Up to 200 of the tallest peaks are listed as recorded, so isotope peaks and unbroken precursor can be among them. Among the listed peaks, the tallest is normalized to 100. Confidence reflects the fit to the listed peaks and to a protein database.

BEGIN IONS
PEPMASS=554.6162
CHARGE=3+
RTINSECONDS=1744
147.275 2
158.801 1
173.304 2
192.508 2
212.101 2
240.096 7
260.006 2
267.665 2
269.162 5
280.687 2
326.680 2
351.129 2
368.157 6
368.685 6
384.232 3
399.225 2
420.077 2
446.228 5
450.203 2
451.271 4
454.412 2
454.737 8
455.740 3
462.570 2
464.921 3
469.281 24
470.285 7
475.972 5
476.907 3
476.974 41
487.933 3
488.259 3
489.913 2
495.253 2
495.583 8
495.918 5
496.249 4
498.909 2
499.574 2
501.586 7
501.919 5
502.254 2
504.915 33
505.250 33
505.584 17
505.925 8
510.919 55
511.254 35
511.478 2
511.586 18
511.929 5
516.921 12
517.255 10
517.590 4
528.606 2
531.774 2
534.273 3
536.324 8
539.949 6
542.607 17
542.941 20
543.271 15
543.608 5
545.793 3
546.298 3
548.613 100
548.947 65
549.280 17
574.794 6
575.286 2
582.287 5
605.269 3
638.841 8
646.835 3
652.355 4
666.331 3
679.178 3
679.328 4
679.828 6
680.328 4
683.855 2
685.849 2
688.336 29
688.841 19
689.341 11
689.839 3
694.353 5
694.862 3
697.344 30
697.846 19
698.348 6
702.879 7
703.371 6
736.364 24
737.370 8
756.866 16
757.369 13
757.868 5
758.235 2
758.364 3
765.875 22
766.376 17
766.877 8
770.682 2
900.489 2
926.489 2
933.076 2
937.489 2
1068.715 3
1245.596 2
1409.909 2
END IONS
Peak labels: 269.162 [y2 +HI], 582.287 [y5 +PSE], 736.364 [y7 +PG], 368.685 [y7(2+)], 574.794 [y10(2+) +RQQ], 638.841 [y11(2+) +K], 702.879 [y12(2+) +Q], 926.489 [b7], 697.344 [b12(2+)], 765.875 [b13(2+) +H], 694.353 [y12-NH3(2+)], 240.096 [b2-H2O], 368.157 [b3-H2O], 652.355 [b5-H2O], 326.680 [b5-H2O(2+)], 454.737 [b7-H2O(2+)], 531.774 [b9-H2O(2+)], 688.336 [b12-H2O(2+)], 756.866 [b13-H2O(2+)], 548.613 [prec-H2O(3+)], 605.269 [internal PGPSEH], 548.947 [prec-H2O(3+) isotope], 549.280 [prec-H2O(3+) 2nd isotope], 688.841 [b12-H2O(2+) isotope], 689.341 [b12-H2O(2+) 2nd isotope], 689.839 [b12-H2O(2+) 3rd isotope], 697.846 [b12(2+) isotope], 698.348 [b12(2+) 2nd isotope], 737.370 [y7 isotope], 757.369 [b13-H2O(2+) isotope], 757.868 [b13-H2O(2+) 2nd isotope], 758.364 [b13-H2O(2+) 3rd isotope], 766.376 [b13(2+) isotope], 766.877 [b13(2+) 2nd isotope]
Proposed sequence: EQQKRQQPGPSEHI 0.99
Modified residues: none
Elemental formula: C69H112N24O24
Calculated monoisotopic mass: 1660.8281 Da
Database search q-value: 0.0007
Protein: Vasodilator-stimulated phosphoprotein (VASP, P50552)
Neutral mass: 1660.827 Da
Residues whose order the peaks leave open: E1-Q2, R5-Q7, P8-G9, P10-E12

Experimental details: The sample is from Homo sapiens. Sample details: material: peripheral blood mononuclear cells; clinical group: acute myeloid leukemia; extract: HLA-bound peptides (immunoprecipitation). Digestion protocol: none (no protease). MS2 fragmentation method: CID.